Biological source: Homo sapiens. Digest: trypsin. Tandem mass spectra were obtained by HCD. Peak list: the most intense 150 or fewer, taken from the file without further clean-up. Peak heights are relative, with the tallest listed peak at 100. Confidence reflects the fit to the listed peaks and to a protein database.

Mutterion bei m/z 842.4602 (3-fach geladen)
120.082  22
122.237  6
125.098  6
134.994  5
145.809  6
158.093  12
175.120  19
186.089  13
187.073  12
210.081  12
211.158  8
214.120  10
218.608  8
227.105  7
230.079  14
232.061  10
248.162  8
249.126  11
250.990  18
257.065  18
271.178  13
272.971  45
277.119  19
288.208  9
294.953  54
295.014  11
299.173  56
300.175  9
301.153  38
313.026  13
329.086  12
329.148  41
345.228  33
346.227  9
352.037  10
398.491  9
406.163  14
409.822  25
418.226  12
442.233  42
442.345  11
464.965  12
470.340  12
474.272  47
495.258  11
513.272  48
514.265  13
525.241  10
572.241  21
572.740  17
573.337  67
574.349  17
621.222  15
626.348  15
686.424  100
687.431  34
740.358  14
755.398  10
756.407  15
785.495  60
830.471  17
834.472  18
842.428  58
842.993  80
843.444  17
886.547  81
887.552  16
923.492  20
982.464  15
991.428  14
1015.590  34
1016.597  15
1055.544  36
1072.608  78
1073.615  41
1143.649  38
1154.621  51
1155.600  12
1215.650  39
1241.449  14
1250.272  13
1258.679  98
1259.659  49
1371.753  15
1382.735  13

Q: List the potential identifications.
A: N(deam)GGVIALESVNVIDAGETVLVEGLR (0.99)

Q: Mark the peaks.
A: 175.120 [y(1)] | 288.208 [y(2)] | 345.228 [y(3)] | 474.272 [y(4)] | 573.337 [y(5)] | 686.424 [y(6)] | 785.495 [y(7)] | 886.547 [y(8)] | 1015.590 [y(9)] | 1072.608 [y(10)] | 1143.649 [y(11)] | 1258.679 [y(12)] | 1371.753 [y(13)] | 230.079 [b(3)] | 329.148 [b(4)] | 442.233 [b(5)] | 513.272 [b(6)] | 626.348 [b(7)] | 755.398 [b(8)] | 1055.544 [b(11)] | 1154.621 [b(12)] | 1382.735 [b(14)] | 158.093 [y(1)-NH3] | 271.178 [y(2)-NH3] | 495.258 [b(6)-H2O] | 923.492 [b(10)-H2O] | 301.153 [a(4)] | 187.073 [internal-DA] | 214.120 [internal-VN] | 687.431 [y(6) M+1] | 887.552 [y(8) M+1] | 1016.597 [y(9) M+1] | 1073.615 [y(10) M+1]

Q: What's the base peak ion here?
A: m/z 686.424 is y(6): the last 6 residues (LVEGLR), charge 1+.